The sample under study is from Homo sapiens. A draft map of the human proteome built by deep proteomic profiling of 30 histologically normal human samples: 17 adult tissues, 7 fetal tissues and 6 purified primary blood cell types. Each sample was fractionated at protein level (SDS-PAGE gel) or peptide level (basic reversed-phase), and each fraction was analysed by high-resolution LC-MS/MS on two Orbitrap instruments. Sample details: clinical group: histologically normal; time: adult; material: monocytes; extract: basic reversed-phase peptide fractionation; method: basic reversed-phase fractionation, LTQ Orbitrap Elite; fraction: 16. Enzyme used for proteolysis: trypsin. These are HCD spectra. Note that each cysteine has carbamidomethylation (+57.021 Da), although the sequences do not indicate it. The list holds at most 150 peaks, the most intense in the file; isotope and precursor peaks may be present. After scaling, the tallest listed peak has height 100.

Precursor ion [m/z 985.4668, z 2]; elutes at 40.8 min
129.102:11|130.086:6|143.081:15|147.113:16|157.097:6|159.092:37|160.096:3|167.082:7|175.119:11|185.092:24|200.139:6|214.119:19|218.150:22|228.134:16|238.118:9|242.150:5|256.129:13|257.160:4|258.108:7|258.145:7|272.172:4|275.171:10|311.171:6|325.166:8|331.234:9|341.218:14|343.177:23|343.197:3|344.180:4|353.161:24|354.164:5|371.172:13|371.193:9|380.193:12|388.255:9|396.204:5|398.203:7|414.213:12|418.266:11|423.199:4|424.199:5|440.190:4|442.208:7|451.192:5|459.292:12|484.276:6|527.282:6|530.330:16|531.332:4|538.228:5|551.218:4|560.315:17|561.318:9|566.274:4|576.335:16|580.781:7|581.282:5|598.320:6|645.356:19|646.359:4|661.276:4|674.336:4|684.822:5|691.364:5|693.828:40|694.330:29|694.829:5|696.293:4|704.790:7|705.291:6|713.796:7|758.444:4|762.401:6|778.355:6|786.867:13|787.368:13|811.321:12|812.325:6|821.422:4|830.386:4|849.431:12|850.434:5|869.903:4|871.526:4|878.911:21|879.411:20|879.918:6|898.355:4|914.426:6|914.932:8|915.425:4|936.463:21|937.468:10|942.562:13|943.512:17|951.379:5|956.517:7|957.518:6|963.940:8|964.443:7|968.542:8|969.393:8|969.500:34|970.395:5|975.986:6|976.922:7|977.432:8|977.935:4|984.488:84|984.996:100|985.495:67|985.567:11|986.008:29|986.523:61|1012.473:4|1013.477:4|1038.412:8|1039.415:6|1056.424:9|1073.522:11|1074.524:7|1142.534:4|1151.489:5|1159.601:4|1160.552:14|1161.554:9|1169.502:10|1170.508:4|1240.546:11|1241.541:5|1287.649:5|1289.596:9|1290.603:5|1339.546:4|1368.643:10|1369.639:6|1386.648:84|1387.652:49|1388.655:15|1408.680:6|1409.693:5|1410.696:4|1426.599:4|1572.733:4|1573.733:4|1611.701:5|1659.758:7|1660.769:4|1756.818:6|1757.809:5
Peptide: (+43.01)-VAPSWPESHSSADSASLAK
Assignment confidence: firm, 99%
PTMs: carbamylation on the N-terminus
Theoretical neutral mass: 1968.9177 Da
Error: +0.7 ppm
Bonds covered: 17 of 18
Fragment ions: 129.102 [y(1)-H2O], 130.086 [y(1)-NH3], 143.081 [b(1)], 147.113 [y(1)], 157.097 [internal PS-CO], 159.092 [immonium W], 160.096 [immonium W isotope], 167.082 [internal PS-H2O], 185.092 [internal PS], 200.139 [y(2)-H2O], 214.119 [b(2)], 218.150 [y(2)], 238.118 [internal APS-H2O], 256.129 [internal APS], 311.171 [b(3)], 331.234 [y(3)], 343.197 [internal ASLA], 353.161 [internal PSW-H2O], 354.164 [internal PSW-H2O isotope], 371.172 [internal PSW], 380.193 [b(4)-H2O], 398.203 [b(4)], 418.266 [y(4)], 442.208 [internal APSW], 451.192 [internal PESH], 538.228 [internal PESHS], 566.274 [b(5)-H2O], 576.335 [y(6)], 580.781 [y(12)^2], 581.282 [y(12)^2 isotope], 674.336 [y(7)-NH3], 684.822 [y(14)-H2O^2], 691.364 [y(7)], 693.828 [y(14)^2], 694.330 [y(14)^2 isotope], 694.829 [y(14)^2 2nd isotope], 762.401 [y(8)], 778.355 [y(15)-NH3^2], 786.867 [y(15)^2], 787.368 [y(15)^2 isotope], 830.386 [y(16)^2], 849.431 [y(9)], 850.434 [y(9) isotope], 869.903 [y(17)-H2O^2], 878.911 [y(17)^2], 879.411 [y(17)^2 isotope], 879.918 [y(17)^2 2nd isotope], 914.426 [y(18)^2], 914.932 [y(18)^2 isotope], 936.463 [y(10)], 937.468 [y(10) isotope], 1073.522 [y(11)], 1074.524 [y(11) isotope], 1142.534 [y(12)-H2O], 1160.552 [y(12)], 1161.554 [y(12) isotope], 1289.596 [y(13)], 1290.603 [y(13) isotope], 1368.643 [y(14)-H2O], 1369.639 [y(14)-H2O isotope], 1386.648 [y(14)], 1387.652 [y(14) isotope], 1388.655 [y(14) 2nd isotope], 1572.733 [y(15)], 1573.733 [y(15) isotope], 1659.758 [y(16)], 1660.769 [y(16) isotope], 1756.818 [y(17)], 1757.809 [y(17) isotope]